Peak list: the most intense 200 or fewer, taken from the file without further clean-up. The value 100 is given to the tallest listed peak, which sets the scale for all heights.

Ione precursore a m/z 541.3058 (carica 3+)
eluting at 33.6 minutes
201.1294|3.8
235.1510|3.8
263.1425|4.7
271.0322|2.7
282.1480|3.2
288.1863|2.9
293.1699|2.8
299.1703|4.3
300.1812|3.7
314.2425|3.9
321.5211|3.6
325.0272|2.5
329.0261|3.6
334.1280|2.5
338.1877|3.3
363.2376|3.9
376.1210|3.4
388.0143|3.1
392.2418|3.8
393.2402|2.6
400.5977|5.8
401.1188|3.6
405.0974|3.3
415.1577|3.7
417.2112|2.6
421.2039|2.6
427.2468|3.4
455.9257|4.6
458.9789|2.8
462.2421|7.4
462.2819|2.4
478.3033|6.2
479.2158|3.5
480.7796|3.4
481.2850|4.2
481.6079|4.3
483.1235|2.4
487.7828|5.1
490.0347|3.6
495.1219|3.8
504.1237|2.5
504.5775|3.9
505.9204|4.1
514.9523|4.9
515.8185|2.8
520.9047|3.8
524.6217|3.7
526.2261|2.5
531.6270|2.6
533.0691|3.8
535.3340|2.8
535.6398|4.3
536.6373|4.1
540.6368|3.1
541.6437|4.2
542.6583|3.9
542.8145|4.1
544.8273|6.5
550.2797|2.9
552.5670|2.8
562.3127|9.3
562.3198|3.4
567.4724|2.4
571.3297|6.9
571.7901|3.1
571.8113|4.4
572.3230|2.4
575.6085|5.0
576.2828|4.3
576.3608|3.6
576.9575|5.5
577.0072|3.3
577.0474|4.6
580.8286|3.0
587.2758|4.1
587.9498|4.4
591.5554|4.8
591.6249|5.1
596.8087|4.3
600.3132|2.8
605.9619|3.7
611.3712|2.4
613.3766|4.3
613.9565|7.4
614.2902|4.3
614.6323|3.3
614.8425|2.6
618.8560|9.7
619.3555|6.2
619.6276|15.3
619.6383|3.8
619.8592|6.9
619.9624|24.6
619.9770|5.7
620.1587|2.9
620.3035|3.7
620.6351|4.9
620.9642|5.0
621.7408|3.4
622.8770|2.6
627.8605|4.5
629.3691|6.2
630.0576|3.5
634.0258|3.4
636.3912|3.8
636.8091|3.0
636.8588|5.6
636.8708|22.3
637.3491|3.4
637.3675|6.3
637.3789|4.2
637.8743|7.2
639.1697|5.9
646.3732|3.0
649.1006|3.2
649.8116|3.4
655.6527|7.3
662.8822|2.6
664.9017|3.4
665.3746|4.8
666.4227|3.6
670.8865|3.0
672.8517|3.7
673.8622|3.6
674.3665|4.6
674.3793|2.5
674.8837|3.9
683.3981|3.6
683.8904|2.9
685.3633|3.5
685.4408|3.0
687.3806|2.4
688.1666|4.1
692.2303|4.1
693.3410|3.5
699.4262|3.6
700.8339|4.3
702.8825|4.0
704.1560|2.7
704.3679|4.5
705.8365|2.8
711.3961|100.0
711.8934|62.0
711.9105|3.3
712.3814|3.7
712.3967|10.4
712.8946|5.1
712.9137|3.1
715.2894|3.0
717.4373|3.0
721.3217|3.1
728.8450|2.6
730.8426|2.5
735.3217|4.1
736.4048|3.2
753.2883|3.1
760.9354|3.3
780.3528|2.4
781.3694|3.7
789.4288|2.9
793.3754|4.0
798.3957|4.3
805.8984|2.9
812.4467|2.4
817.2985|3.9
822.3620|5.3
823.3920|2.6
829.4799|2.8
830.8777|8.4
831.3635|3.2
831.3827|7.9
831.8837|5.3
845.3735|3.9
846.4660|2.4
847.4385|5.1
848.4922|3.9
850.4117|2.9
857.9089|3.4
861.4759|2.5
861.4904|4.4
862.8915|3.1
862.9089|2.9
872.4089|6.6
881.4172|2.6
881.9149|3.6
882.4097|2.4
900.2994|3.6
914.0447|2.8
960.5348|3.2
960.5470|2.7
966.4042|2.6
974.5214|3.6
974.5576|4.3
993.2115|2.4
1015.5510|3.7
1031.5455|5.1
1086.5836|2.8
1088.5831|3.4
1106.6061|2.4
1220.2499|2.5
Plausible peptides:
#1 TVGQLYKEQLAKLM, strong
PTMs: none
Error: +2.9 ppm
Share of listed intensity explained: 26%
Bond coverage: 8 of 13
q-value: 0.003
Taxon: Mus musculus
Observed mass: 1620.896 Da
Residues the ladder does not order: G3-Q4, K7-Q9, A11-K12, L13-M14
Explained peaks: 263.1425: y2, 462.2819: y4, 288.1863: y5++, 960.5470: y8, 480.7796: y8++, 562.3127: y9++, 618.8560: y10++, 711.3961: y12++, 760.9354: y13++, 580.8286: b10++, 1106.6061: y9-NH3, 674.3665: y11-NH3++, 702.8825: y12-NH3++, 481.2850: b5-H2O, 571.8113: b10-H2O++, 299.1703: internal-GQL, 619.3555: y10++ 13C, 619.8592: y10++ 13C2, 711.8934: y12++ 13C, 712.3967: y12++ 13C2, 712.8946: y12++ 13C3

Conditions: organism=Mus musculus. Sample details: material: liver; extract: endogenous peptide extract. Protease treatment was omitted before the peptides were measured. Spectrometer: timsTOF HT.